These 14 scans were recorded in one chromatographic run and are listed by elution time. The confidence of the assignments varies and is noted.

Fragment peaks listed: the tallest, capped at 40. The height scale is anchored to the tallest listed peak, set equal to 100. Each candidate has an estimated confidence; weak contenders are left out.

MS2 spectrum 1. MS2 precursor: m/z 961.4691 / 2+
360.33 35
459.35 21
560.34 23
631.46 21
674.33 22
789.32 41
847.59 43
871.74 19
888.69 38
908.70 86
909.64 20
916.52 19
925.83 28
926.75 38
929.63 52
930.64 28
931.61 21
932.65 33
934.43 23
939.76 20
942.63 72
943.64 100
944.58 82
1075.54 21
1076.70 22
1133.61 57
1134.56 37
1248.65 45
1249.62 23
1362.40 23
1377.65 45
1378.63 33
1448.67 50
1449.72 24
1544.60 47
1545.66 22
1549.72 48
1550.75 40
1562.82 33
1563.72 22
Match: C[Propionamide]VVTAEDGTQSEATVNVK (prob. 70%) or something unlisted (prob. 30%)
Neutral mass: 1920.924 Da
Peak labels:
360.33 35 y3
459.35 21 y4
560.34 23 y5
631.46 21 y6
674.33 22 b6
789.32 41 b7
847.59 43 y8
871.74 19 none
888.69 38 none
908.70 86 none
909.64 20 none
916.52 19 none
925.83 28 none
926.75 38 none
929.63 52 none
930.64 28 none
931.61 21 none
932.65 33 none
934.43 23 none
939.76 20 none
942.63 72 none
943.64 100 none
944.58 82 none
1075.54 21 b10
1076.70 22 y10
1133.61 57 y11
1134.56 37 y11 isotope
1248.65 45 y12
1249.62 23 y12 isotope
1362.40 23 none
1377.65 45 y13
1378.63 33 y13 isotope
1448.67 50 y14
1449.72 24 y14 isotope
1544.60 47 none
1545.66 22 none
1549.72 48 y15
1550.75 40 y15 isotope
1562.82 33 b15
1563.72 22 b15 isotope

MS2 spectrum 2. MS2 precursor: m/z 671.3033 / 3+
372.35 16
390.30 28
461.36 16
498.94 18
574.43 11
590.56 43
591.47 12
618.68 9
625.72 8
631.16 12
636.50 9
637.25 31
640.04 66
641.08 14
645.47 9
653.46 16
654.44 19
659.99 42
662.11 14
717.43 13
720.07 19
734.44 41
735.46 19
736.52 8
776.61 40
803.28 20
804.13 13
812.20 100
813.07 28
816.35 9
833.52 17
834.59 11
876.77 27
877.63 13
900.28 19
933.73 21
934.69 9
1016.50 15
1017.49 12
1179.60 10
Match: NVDKN[Deamidated]DEAEYVC[Carbamidomethyl]IAENK (prob. 55%) or N[Deamidated]VDKNDEAEYVC[Carbamidomethyl]IAENK (prob. 35%)
Neutral mass: 2010.888 Da
Peak labels (best match):
372.35 16 y3-H2O
390.30 28 y3
461.36 16 y4
498.94 18 y8 2+
574.43 11 y5
590.56 43 b10 2+
591.47 12 none
618.68 9 none
625.72 8 none
631.16 12 none
636.50 9 none
637.25 31 none
640.04 66 b11 2+
641.08 14 none
645.47 9 none
653.46 16 none
654.44 19 y11-H2O 2+
659.99 42 none
662.11 14 none
717.43 13 y6-NH3
720.07 19 b12 2+
734.44 41 y6
735.46 19 y6 isotope
736.52 8 none
776.61 40 b13 2+
803.28 20 none
804.13 13 none
812.20 100 b14 2+
813.07 28 none
816.35 9 b7
833.52 17 y7
834.59 11 y7 isotope
876.77 27 b15 2+
877.63 13 none
900.28 19 y15 2+
933.73 21 b16 2+
934.69 9 none
1016.50 15 b9
1017.49 12 b9 isotope
1179.60 10 b10

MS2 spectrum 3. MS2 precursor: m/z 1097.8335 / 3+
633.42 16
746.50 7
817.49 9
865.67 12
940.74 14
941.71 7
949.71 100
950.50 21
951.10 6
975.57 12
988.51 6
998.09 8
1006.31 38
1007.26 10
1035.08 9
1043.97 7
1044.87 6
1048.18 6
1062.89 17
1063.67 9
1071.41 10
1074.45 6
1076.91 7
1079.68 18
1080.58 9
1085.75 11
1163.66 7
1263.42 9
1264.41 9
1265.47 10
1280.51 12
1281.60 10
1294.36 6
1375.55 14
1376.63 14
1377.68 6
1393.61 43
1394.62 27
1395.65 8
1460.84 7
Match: QSGVANEGTDTGYLPASSM[Oxidation]SSATSGTALSQEGGR as its M+1 isotope (prob. 85%) or something unlisted (prob. 15%)
Formula: C131H212N40O57S; Theoretical neutral mass: 3289.4641 Da; Neutral mass: 3290.479 Da (M+1 peak)
Peak labels:
633.42 16 y6
746.50 7 y7
817.49 9 y8
865.67 12 y18 2+
940.74 14 y20-H2O 2+
941.71 7 none
949.71 100 y20 2+
950.50 21 none
951.10 6 none
975.57 12 y10
988.51 6 none
998.09 8 none
1006.31 38 y21 2+
1007.26 10 none
1035.08 9 none
1043.97 7 none
1044.87 6 none
1048.18 6 none
1062.89 17 none
1063.67 9 none
1071.41 10 none
1074.45 6 none
1076.91 7 none
1079.68 18 none
1080.58 9 none
1085.75 11 none
1163.66 7 y12
1263.42 9 none
1264.41 9 b27-H2O 2+
1265.47 10 none
1280.51 12 b13
1281.60 10 b13 isotope
1294.36 6 y27-H2O 2+
1375.55 14 b14-H2O
1376.63 14 b14-H2O isotope
1377.68 6 none
1393.61 43 b14
1394.62 27 b14 isotope
1395.65 8 none
1460.84 7 none

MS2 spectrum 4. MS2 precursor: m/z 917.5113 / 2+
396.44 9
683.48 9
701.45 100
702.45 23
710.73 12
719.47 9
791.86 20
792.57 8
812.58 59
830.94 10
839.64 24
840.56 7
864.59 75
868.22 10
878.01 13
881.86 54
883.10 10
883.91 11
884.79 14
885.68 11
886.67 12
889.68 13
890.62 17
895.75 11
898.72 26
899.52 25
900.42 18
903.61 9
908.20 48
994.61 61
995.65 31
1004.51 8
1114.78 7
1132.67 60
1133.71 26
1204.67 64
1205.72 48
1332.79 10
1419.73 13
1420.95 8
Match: ATAGISKPLPPVPPSIC[Carbamidomethyl]K as its M+1 isotope (prob. 90%)
Formula: C83H141N21O23S; Theoretical neutral mass: 1832.0230 Da; Neutral mass: 1833.008 Da (M+1 peak)
Peak labels:
396.44 9 none
683.48 9 y6-H2O
701.45 100 y6
702.45 23 y6 isotope
710.73 12 y13 2+
719.47 9 none
791.86 20 none
792.57 8 none
812.58 59 none
830.94 10 y16 2+
839.64 24 b9
840.56 7 b9 isotope
864.59 75 none
868.22 10 none
878.01 13 none
881.86 54 y17 2+
883.10 10 none
883.91 11 none
884.79 14 none
885.68 11 none
886.67 12 none
889.68 13 none
890.62 17 none
895.75 11 none
898.72 26 none
899.52 25 none
900.42 18 none
903.61 9 none
908.20 48 precursor-H2O 2+
994.61 61 y9
995.65 31 y9 isotope
1004.51 8 none
1114.78 7 b12-H2O
1132.67 60 b12
1133.71 26 b12 isotope
1204.67 64 y11
1205.72 48 y11 isotope
1332.79 10 y12
1419.73 13 y13
1420.95 8 none

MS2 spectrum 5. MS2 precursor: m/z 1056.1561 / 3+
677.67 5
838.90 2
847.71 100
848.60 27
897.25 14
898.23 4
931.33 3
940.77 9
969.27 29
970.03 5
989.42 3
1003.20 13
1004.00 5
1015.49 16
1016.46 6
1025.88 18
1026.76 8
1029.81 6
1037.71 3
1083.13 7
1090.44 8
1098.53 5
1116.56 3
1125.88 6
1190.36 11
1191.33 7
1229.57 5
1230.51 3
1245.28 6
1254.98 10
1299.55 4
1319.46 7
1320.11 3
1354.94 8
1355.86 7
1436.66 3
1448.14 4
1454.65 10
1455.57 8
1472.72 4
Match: EAAGEAEEEAELGSVPGGERPAGEGQ[Deamidated]GEPSLR (prob. 35%) or EAAGEAEEEAELGSVPGGERPAGEGQGEPSLR as its M+1 isotope (prob. 10%) or something unlisted (prob. 55%)
Neutral mass: 3165.446 Da
Peak labels (best match):
677.67 5 none
838.90 2 y17-H2O 2+
847.71 100 y17 2+
848.60 27 none
897.25 14 y18 2+
898.23 4 none
931.33 3 none
940.77 9 y19 2+ or y28-H2O 3+
969.27 29 b10-H2O or y20 2+
970.03 5 none
989.42 3 none
1003.20 13 none
1004.00 5 none
1015.49 16 none
1016.46 6 none
1025.88 18 y21 2+
1026.76 8 none
1029.81 6 none
1037.71 3 none
1083.13 7 none
1090.44 8 y22 2+
1098.53 5 b11-H2O
1116.56 3 b11
1125.88 6 none
1190.36 11 b25 2+ or y24 2+
1191.33 7 none
1229.57 5 b12
1230.51 3 b12 isotope
1245.28 6 none
1254.98 10 b26 2+ or y25 2+
1299.55 4 none
1319.46 7 none
1320.11 3 none
1354.94 8 y27 2+ or y13
1355.86 7 none
1436.66 3 none
1448.14 4 y29 2+
1454.65 10 b15-H2O
1455.57 8 b15-H2O isotope
1472.72 4 b15

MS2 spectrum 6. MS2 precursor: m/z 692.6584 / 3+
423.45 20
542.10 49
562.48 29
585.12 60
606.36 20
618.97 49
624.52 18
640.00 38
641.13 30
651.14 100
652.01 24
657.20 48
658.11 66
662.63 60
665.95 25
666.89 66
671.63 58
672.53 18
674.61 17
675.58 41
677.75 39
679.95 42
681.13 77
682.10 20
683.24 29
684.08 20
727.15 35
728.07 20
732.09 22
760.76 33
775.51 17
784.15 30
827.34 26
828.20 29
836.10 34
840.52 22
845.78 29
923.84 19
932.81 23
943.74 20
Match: FERPTYEAELSENSPIGH (prob. 98%)
Formula: C91H134N24O32; Theoretical neutral mass: 2074.9596 Da; Neutral mass: 2074.953 Da
Peak labels:
423.45 20 y4
542.10 49 y10 2+
562.48 29 b9 2+
585.12 60 none
606.36 20 y6-H2O
618.97 49 b10 2+
624.52 18 y6
640.00 38 none
641.13 30 none
651.14 100 none
652.01 24 none
657.20 48 none
658.11 66 none
662.63 60 b11 2+
665.95 25 none
666.89 66 none
671.63 58 none
672.53 18 none
674.61 17 none
675.58 41 none
677.75 39 none
679.95 42 none
681.13 77 none
682.10 20 none
683.24 29 none
684.08 20 none
727.15 35 b12 2+
728.07 20 none
732.09 22 none
760.76 33 none
775.51 17 none
784.15 30 b13 2+
827.34 26 b14 2+
828.20 29 none
836.10 34 none
840.52 22 y8
845.78 29 none
923.84 19 none
932.81 23 b16 2+
943.74 20 none

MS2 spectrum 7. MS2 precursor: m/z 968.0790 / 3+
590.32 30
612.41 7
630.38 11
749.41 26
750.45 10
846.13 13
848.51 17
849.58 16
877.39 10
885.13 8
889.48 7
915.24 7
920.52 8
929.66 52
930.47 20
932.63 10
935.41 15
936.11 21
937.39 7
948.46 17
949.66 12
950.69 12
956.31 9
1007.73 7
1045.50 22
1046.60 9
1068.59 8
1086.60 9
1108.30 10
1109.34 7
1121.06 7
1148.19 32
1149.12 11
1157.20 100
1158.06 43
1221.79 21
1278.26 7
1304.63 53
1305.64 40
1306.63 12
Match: ALYLEPSDGVS[Phospho]PTQETGEAQSQDDER (prob. 85%) or something unlisted (prob. 15%)
Formula: C116H181N32O53P; Theoretical neutral mass: 2901.2189 Da; Neutral mass: 2901.215 Da
Peak labels:
590.32 30 b5
612.41 7 none
630.38 11 none
749.41 26 y6
750.45 10 y6 isotope
846.13 13 y15 2+
848.51 17 none
849.58 16 none
877.39 10 y7
885.13 8 b16 2+
889.48 7 b8
915.24 7 none
920.52 8 y16-H2O 2+
929.66 52 y16 2+
930.47 20 none
932.63 10 none
935.41 15 precursor-H3PO4 3+
936.11 21 none
937.39 7 none
948.46 17 y8
949.66 12 none
950.69 12 none
956.31 9 none
1007.73 7 y18 2+
1045.50 22 b10
1046.60 9 b10 isotope
1068.59 8 b20-H2O 2+
1086.60 9 none
1108.30 10 y20 2+ or y21-H3PO4 2+
1109.34 7 none
1121.06 7 b21 2+
1148.19 32 y21-H2O 2+
1149.12 11 none
1157.20 100 y21 2+
1158.06 43 none
1221.79 21 y22 2+
1278.26 7 y23 2+
1304.63 53 none
1305.64 40 none
1306.63 12 none

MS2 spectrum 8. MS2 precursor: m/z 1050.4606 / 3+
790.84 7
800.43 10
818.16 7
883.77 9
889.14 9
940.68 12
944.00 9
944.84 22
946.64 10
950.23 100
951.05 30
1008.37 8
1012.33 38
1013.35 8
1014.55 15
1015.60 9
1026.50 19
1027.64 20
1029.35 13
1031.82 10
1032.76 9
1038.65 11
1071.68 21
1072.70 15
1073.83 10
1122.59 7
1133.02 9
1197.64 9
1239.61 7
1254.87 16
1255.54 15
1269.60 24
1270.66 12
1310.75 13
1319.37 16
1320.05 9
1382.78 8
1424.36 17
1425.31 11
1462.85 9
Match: DGEPIEN[Deamidated]EEEDDEKHIFSDDSSELTIR (prob. 30%) or DGEPIENEEEDDEKHIFSDDSSELTIR as its M+1 isotope (prob. 10%) or something unlisted (prob. 60%)
Neutral mass: 3148.360 Da
Peak labels (best match):
790.84 7 none
800.43 10 none
818.16 7 none
883.77 9 none
889.14 9 y15 2+
940.68 12 none
944.00 9 none
944.84 22 none
946.64 10 y16 2+
950.23 100 y24 3+
951.05 30 none
1008.37 8 none
1012.33 38 y26 3+
1013.35 8 none
1014.55 15 b17 2+ or b9
1015.60 9 none
1026.50 19 none
1027.64 20 none
1029.35 13 none
1031.82 10 none
1032.76 9 none
1038.65 11 none
1071.68 21 none
1072.70 15 none
1073.83 10 none
1122.59 7 y10
1133.02 9 y19 2+
1197.64 9 y20 2+
1239.61 7 none
1254.87 16 none
1255.54 15 y21 2+
1269.60 24 y11
1270.66 12 y11 isotope
1310.75 13 none
1319.37 16 none
1320.05 9 y22 2+
1382.78 8 y12
1424.36 17 none
1425.31 11 none
1462.85 9 none

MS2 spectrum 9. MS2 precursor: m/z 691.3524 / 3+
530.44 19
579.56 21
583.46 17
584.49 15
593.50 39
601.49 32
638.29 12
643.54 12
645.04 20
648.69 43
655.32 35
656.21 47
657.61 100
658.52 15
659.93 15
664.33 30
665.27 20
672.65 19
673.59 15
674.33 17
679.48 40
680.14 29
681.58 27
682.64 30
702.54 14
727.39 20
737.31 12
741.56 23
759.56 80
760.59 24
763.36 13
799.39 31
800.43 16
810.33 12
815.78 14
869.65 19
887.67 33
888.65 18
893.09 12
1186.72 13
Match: YDVQHN[Deamidated]GSLGLQGTAELLR (prob. 80%) or something unlisted (prob. 20%)
Neutral mass: 2071.035 Da
Peak labels:
530.44 19 y4
579.56 21 none
583.46 17 y5-H2O
584.49 15 none
593.50 39 b11 2+
601.49 32 y5
638.29 12 none
643.54 12 b5
645.04 20 none
648.69 43 none
655.32 35 none
656.21 47 none
657.61 100 b12 2+
658.52 15 none
659.93 15 none
664.33 30 none
665.27 20 none
672.65 19 none
673.59 15 none
674.33 17 none
679.48 40 none
680.14 29 none
681.58 27 none
682.64 30 none
702.54 14 y6
727.39 20 b14-H2O 2+
737.31 12 none
741.56 23 none
759.56 80 y7
760.59 24 y7 isotope
763.36 13 none
799.39 31 none
800.43 16 none
810.33 12 none
815.78 14 none
869.65 19 y8-H2O
887.67 33 y8
888.65 18 y8 isotope
893.09 12 b17 2+
1186.72 13 none

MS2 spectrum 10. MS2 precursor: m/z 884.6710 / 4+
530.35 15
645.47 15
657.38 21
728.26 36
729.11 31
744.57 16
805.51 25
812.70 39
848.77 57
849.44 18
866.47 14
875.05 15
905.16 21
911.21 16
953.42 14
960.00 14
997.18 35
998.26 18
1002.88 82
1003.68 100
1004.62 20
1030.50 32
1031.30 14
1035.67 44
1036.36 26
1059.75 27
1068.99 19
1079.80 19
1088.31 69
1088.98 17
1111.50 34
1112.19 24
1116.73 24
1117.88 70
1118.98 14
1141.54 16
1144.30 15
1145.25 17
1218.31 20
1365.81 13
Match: IANFTSDVEYSDDHC[Carbamidomethyl]HLILPDSEAFQVVQGK as its M+1 isotope (prob. 75%) or IAN[Deamidated]FTSDVEYSDDHC[Carbamidomethyl]HLILPDSEAFQVVQGK (prob. 25%)
Neutral mass: 3534.655 Da (M+1 peak)
Peak labels (best match):
530.35 15 y5
645.47 15 none
657.38 21 none
728.26 36 none
729.11 31 none
744.57 16 b19 3+
805.51 25 y7
812.70 39 none
848.77 57 none
849.44 18 none
866.47 14 none
875.05 15 none
905.16 21 none
911.21 16 none
953.42 14 none
960.00 14 b25 3+
997.18 35 y26 3+
998.26 18 none
1002.88 82 b17 2+
1003.68 100 none
1004.62 20 none
1030.50 32 y27 3+ or y18-H2O 2+
1031.30 14 none
1035.67 44 b27 3+
1036.36 26 none
1059.75 27 b18 2+
1068.99 19 none
1079.80 19 y28 3+
1088.31 69 none
1088.98 17 none
1111.50 34 b29 3+
1112.19 24 none
1116.73 24 none
1117.88 70 y29 3+
1118.98 14 none
1141.54 16 y30 3+
1144.30 15 none
1145.25 17 none
1218.31 20 none
1365.81 13 b24 2+

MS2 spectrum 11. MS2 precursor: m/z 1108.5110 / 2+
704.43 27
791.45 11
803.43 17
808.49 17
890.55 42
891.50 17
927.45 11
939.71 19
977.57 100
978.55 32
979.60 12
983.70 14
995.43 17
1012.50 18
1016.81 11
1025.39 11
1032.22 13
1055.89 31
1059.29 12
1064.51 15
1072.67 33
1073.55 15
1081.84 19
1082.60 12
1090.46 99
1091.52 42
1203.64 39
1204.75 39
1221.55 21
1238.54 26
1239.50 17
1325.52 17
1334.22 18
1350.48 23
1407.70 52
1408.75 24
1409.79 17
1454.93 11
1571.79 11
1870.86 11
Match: SDAAADNYGFLLSSVDEDGIR as its M+1 isotope (prob. 99%)
Formula: C94H143N25O37; Theoretical neutral mass: 2214.0077 Da; Neutral mass: 2215.007 Da (M+1 peak)
Peak labels:
704.43 27 y6
791.45 11 b8-NH3
803.43 17 y7
808.49 17 b8
890.55 42 y8
891.50 17 y8 isotope
927.45 11 none
939.71 19 none
977.57 100 y9
978.55 32 y9 isotope
979.60 12 none
983.70 14 none
995.43 17 b10-NH3
1012.50 18 b10
1016.81 11 none
1025.39 11 none
1032.22 13 none
1055.89 31 none
1059.29 12 none
1064.51 15 y20 2+
1072.67 33 none
1073.55 15 none
1081.84 19 none
1082.60 12 none
1090.46 99 y10
1091.52 42 y10 isotope
1203.64 39 y11
1204.75 39 none
1221.55 21 b12-NH3
1238.54 26 b12
1239.50 17 b12 isotope
1325.52 17 b13
1334.22 18 none
1350.48 23 y12
1407.70 52 y13
1408.75 24 y13 isotope
1409.79 17 none
1454.93 11 none
1571.79 11 none
1870.86 11 b18 or y17

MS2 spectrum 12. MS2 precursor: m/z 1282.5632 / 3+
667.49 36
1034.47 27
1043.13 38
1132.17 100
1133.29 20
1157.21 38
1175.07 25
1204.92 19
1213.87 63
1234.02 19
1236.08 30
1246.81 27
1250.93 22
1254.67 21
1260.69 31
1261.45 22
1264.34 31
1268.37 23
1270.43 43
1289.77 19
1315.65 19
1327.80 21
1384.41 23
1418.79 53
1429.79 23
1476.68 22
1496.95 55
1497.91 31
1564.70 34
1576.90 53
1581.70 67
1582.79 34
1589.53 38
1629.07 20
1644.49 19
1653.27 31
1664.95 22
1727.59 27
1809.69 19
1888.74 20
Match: NM[Oxidation]QPTESADSLVEYGEGDQSIFNEDGSFIGAYTGAK as its M+2 isotope (prob. 75%) or NM[Oxidation]QPTESADSLVEYGEGDQ[Deamidated]SIFNEDGSFIGAYTGAK as its M+1 isotope (prob. 10%) or something unlisted (prob. 15%)
Neutral mass: 3844.668 Da (M+2 peak)
Peak labels (best match):
667.49 36 y7
1034.47 27 b19 2+
1043.13 38 none
1132.17 100 y22 2+
1133.29 20 none
1157.21 38 none
1175.07 25 none
1204.92 19 none
1213.87 63 y23 2+
1234.02 19 none
1236.08 30 none
1246.81 27 none
1250.93 22 none
1254.67 21 none
1260.69 31 none
1261.45 22 none
1264.34 31 none
1268.37 23 none
1270.43 43 none
1289.77 19 b12
1315.65 19 y13
1327.80 21 y25 2+
1384.41 23 y26 2+
1418.79 53 b13
1429.79 23 y14
1476.68 22 none
1496.95 55 none
1497.91 31 none
1564.70 34 y30 2+ or b14-NH3
1576.90 53 y15
1581.70 67 b14
1582.79 34 b14 isotope
1589.53 38 b29 2+
1629.07 20 y31 2+
1644.49 19 b31-H2O 2+
1653.27 31 b31 2+
1664.95 22 none
1727.59 27 none
1809.69 19 none
1888.74 20 none

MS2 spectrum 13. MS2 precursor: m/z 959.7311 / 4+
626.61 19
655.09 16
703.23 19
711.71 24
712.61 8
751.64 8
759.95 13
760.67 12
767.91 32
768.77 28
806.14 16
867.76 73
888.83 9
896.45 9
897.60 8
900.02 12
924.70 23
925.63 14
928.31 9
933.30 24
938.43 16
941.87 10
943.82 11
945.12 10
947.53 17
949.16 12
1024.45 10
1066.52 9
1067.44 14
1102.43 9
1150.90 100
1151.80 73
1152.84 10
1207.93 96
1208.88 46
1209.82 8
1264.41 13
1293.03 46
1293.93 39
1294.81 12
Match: FQEHLQLQNLGIN[Deamidated]PANIGFSTLTMESDKFIC[Carbamidomethyl]IR (prob. 30%) or FQEHLQLQNLGINPAN[Deamidated]IGFSTLTMESDKFIC[Carbamidomethyl]IR (prob. 25%) or FQEHLQLQN[Deamidated]LGINPANIGFSTLTMESDKFIC[Carbamidomethyl]IR (prob. 10%) or something unlisted (prob. 35%)
Neutral mass: 3834.895 Da
Peak labels (best match):
626.61 19 b10 2+
655.09 16 b11 2+ or b5
703.23 19 none
711.71 24 b12 2+ or y18 3+
712.61 8 none
751.64 8 none
759.95 13 none
760.67 12 none
767.91 32 none
768.77 28 none
806.14 16 none
867.76 73 none
888.83 9 none
896.45 9 b7
897.60 8 none
900.02 12 none
924.70 23 y15 2+
925.63 14 none
928.31 9 none
933.30 24 none
938.43 16 y25 3+
941.87 10 none
943.82 11 none
945.12 10 none
947.53 17 none
949.16 12 none
1024.45 10 b8
1066.52 9 y18 2+
1067.44 14 none
1102.43 9 y19 2+
1150.90 100 y20 2+
1151.80 73 none
1152.84 10 none
1207.93 96 y21 2+
1208.88 46 none
1209.82 8 none
1264.41 13 none
1293.03 46 y23 2+
1293.93 39 none
1294.81 12 none

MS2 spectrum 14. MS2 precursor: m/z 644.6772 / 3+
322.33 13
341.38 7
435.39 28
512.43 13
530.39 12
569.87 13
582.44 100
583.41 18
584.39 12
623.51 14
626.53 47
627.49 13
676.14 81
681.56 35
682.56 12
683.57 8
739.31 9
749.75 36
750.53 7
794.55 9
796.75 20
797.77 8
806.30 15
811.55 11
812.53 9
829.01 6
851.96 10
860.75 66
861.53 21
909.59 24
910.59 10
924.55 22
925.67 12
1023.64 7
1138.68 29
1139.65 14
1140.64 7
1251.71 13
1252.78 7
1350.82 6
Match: VLQDPEEIVDLVFLM[Oxidation]R (prob. 99%)
Formula: C87H142N20O27S; Theoretical neutral mass: 1931.0074 Da; Neutral mass: 1931.010 Da
Peak labels:
322.33 13 y2
341.38 7 none
435.39 28 y3
512.43 13 b9 2+
530.39 12 none
569.87 13 b10 2+
582.44 100 y4
583.41 18 y4 isotope
584.39 12 none
623.51 14 none
626.53 47 none
627.49 13 none
676.14 81 b12 2+
681.56 35 y5
682.56 12 y5 isotope
683.57 8 none
739.31 9 y12 2+
749.75 36 b13 2+
750.53 7 none
794.55 9 y6
796.75 20 y13 2+
797.77 8 none
806.30 15 b14 2+
811.55 11 b7
812.53 9 none
829.01 6 none
851.96 10 none
860.75 66 y14 2+
861.53 21 none
909.59 24 y7
910.59 10 y7 isotope
924.55 22 b8
925.67 12 b8 isotope
1023.64 7 b9
1138.68 29 b10
1139.65 14 b10 isotope
1140.64 7 none
1251.71 13 b11
1252.78 7 b11 isotope
1350.82 6 b12

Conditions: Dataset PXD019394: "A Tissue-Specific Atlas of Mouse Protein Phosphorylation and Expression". Sample species: Mus musculus. Sample conditions: run type: fraction series; material: brain; extract: whole proteome, in-gel tryptic digest; fraction: 3. The peptides come from proteins digested with trypsin. Instrument = LTQ Orbitrap; fragmentation = CID. Fragments were measured at unit resolution, so match them within 0.5 m/z.